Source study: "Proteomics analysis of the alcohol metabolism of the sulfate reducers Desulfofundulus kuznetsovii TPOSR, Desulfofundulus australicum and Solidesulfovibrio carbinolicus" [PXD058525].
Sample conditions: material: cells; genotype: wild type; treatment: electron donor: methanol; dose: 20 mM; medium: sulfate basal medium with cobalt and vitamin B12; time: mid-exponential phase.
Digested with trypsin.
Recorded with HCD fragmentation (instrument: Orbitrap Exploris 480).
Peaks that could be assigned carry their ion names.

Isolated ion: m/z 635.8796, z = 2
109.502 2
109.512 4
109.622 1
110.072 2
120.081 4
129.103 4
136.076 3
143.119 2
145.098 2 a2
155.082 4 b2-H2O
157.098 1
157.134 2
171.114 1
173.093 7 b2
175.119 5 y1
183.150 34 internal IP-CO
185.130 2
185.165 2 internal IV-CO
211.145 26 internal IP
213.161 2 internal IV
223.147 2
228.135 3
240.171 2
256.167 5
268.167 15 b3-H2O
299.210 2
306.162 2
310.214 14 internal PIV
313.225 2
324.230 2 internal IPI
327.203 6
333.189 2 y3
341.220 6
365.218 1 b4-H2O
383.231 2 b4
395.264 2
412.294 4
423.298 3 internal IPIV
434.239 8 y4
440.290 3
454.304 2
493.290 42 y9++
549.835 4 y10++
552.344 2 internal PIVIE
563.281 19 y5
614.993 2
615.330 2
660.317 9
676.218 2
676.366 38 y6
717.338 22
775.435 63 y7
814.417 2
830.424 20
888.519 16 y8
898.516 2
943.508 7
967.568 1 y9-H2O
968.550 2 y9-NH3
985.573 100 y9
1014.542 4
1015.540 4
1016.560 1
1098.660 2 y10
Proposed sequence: ATIPIVIETTGR
Est. probability: 99%
PTMs: none
Error: +12.1 ppm
Share of listed intensity explained: 74%
Probably mixed in: VGVAIIGPAGEMR/2 at m/z 635.35, with 157.098 (b2), 256.167 (b3), 306.162 (y2), 327.203 (b4), 440.290 (b5), 660.317 (y6), 717.338 (y7), 830.424 (y8), 943.508 (y9), 1014.542 (y10)